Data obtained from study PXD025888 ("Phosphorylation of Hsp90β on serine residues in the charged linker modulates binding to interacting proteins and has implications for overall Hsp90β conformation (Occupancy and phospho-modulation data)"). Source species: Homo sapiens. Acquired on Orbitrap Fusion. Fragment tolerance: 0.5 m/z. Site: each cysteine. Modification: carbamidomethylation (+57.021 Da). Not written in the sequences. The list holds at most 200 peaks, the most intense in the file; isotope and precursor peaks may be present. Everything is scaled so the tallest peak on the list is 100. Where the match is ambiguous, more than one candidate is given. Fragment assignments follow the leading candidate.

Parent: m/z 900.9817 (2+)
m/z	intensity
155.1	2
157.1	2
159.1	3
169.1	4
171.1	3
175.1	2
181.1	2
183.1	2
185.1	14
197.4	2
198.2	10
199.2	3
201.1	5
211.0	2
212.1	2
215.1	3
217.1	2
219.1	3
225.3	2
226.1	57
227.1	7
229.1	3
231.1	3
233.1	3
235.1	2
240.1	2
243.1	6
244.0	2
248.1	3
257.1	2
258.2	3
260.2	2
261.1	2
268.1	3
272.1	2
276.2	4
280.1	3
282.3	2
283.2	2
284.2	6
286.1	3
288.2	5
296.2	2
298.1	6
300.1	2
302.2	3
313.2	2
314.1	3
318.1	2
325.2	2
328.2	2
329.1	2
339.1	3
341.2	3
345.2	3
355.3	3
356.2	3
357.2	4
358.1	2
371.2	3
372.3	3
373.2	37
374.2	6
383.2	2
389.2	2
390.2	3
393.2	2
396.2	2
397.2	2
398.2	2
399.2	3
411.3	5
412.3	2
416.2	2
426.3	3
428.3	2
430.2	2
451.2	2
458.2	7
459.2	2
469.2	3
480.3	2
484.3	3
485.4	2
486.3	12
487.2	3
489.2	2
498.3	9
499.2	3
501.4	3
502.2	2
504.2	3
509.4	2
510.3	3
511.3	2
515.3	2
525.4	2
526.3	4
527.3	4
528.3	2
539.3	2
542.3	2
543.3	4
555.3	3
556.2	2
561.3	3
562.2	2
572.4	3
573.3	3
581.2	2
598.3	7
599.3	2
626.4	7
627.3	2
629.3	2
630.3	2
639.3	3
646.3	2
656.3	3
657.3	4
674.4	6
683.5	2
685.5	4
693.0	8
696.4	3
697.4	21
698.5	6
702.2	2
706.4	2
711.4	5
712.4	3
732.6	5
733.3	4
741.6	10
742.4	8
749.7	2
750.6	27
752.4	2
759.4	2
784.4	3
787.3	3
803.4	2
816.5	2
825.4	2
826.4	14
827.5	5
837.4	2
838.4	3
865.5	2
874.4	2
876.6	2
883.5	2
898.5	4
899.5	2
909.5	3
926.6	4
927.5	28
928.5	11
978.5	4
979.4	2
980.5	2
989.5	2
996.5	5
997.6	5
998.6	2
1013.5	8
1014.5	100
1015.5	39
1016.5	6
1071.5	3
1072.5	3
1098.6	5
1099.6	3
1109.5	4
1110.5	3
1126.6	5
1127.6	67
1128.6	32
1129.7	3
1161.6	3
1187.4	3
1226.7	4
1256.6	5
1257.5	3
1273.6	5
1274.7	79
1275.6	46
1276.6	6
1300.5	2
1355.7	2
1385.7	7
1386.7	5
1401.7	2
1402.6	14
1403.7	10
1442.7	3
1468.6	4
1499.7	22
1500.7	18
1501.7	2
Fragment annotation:
y1 +R[+10.0083] 185.1
y2 +L 298.1
y3 +L 411.3
y4 +S 498.3
y5 +Q 626.4
y6 +A 697.4
y7 +E 826.4
y8 +T 927.5
y9 +S 1014.5
y10 +L 1127.6
y11 +F 1274.7
y12 +Q 1402.6
y13 +P 1499.7
y13^2+ 750.6
b2 +LG 171.1
b3 +M 302.2
b4 +P 399.2
b5 +Q 527.3
b6 +F 674.4
b7 +L 787.3
b8 +S 874.4
y2-18 280.1
y4-18 480.3
y9-18 996.5
y10-18 1109.5
y12-17 1385.7
y12-18^2+ 693.0
y13-18^2+ 741.6
b3-18 284.2
b6-18 656.3
b6-17 657.3
a4 371.2
a6 646.3
b5 iso1 528.3
y5 iso1 627.3
y6 iso1 698.5
y7 iso1 827.5
y8 iso1 928.5
y9 iso1 1015.5
y10 iso1 1128.6
y11 iso1 1275.6
y12-17 iso1 1386.7
y12 iso1 1403.7
y13 iso1 1500.7
Proposed peptides:
- LGMPQFLSTEAQSLLR[+10.0083] 99%
Formula: C73[13C]6H131N17[15N]4O24S
Theoretical neutral mass: 1799.9479 Da
Protein match: Ribosomal protein S6 kinase alpha-1 (RPS6KA1, Q15418)
Precursor neutral mass: 1799.949 Da